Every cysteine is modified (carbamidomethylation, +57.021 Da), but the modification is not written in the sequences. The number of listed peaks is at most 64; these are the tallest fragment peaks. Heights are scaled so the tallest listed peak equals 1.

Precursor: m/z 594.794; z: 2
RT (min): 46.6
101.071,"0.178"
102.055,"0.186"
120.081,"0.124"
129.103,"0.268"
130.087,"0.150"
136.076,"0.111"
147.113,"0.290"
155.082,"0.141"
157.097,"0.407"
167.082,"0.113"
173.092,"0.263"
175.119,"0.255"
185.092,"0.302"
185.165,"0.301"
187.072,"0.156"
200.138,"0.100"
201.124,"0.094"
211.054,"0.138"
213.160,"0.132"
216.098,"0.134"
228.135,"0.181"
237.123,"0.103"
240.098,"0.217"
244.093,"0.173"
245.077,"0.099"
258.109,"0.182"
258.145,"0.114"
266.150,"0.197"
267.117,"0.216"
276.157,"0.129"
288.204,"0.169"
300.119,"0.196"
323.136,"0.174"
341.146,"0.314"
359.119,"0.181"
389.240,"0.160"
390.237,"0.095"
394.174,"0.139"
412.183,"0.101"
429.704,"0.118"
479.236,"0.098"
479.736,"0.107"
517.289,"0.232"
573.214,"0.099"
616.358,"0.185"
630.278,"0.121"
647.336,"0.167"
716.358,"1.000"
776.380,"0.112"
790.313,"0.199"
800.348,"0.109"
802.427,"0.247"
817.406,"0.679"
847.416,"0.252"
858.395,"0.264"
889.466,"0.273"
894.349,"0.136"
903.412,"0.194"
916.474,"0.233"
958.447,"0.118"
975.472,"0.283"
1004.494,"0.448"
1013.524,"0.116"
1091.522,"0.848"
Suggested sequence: PSDSGEVQLEK (probable)
Matched intensity: 35%
Protein match: Fanconi anemia group D2 protein (FANCD2, Q68Y81)
Species: Gallus gallus
Stretches of unproven order: G5-E6, V7-Q8
Explained peaks: 147.113 [y1], 276.157 [y2], 389.240 [y3], 616.358 [y5], 802.427 [y7], 889.466 [y8], 1004.494 [y9], 1091.522 [y10], 185.092 [b2], 300.119 [b3], 573.214 [b6], 800.348 [b8], 129.103 [y1-H2O], 130.087 [y1-NH3], 258.145 [y2-H2O], 167.082 [b2-H2O], 157.097 [a2], 101.071 [imm. Q], 102.055 [imm. E]

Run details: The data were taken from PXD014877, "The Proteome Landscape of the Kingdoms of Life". Sample conditions: organism: Gallus gallus; fraction: high-pH fraction 7. Digestion: trypsin. The spectra come from Q Exactive, and fragmentation was by HCD.